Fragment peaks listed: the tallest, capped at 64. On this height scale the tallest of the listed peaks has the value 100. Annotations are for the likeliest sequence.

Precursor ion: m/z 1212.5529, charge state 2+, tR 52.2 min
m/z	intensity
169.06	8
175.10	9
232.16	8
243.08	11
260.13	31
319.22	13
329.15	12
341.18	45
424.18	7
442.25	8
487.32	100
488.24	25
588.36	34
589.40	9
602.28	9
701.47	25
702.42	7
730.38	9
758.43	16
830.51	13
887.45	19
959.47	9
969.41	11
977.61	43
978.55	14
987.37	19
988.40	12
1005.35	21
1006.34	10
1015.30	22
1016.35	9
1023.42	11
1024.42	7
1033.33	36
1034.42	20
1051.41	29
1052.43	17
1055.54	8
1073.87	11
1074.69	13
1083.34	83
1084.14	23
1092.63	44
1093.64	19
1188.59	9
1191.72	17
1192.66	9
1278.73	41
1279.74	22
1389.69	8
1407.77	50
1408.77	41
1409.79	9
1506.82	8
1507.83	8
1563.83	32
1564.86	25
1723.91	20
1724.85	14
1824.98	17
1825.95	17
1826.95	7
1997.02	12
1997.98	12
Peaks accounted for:
175.10 → y1
319.22 → y3
487.32 → y5
588.36 → y6
830.51 → y8
977.61 → y9
1092.63 → y10
1191.72 → y11
1278.73 → y12
1407.77 → y13
1506.82 → y14
1563.83 → y15
1723.91 → y16
1824.98 → y17
1997.02 → y19
1083.34 → y21++
260.13 → b2
1389.69 → y13-H2O
232.16 → a2
329.15 → a3
701.47 → y7 or b7
488.24 → y5 iso1
589.40 → y6 iso1
978.55 → y9 iso1
1093.64 → y10 iso1
1192.66 → y11 iso1
1279.74 → y12 iso1
1408.77 → y13 iso1
1507.83 → y14 iso1
1564.86 → y15 iso1
1724.85 → y16 iso1
1825.95 → y17 iso1
1997.98 → y19 iso1
Likeliest peptide: VC[Carbamidomethyl]PAGDTC[Carbamidomethyl]GVESVDFELTPAGSR [confident]
Mods: carbamidomethylation on C2 and carbamidomethylation on C8; Calculated monoisotopic mass: 2423.0733 Da; Protein's organism: Trypanosoma brucei

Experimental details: Sampled organism(s): Trypanosoma brucei. The study asks how the organizer protein RESC14 shapes protein interactions within the RNA editing substrate binding complex in Trypanosoma brucei mitochondria. RESC6 and RESC8 were TurboID-tagged in a RESC14 RNAi background, biotinylated mitochondrial proteins were pulled down with streptavidin, and the parental 29-13 cells served as the negative control. Sample conditions: strain: procyclic form 29-13; material: mitochondrial extract; extract: streptavidin pulldown of biotinylated proteins; genotype: RESC8-TurboID, RESC14 RNAi. Proteins were proteolysed with trypsin. Tandem mass spectra were obtained on Orbitrap Fusion Lumos by means of HCD fragmentation. Fragment m/z values are accurate only to about 0.5.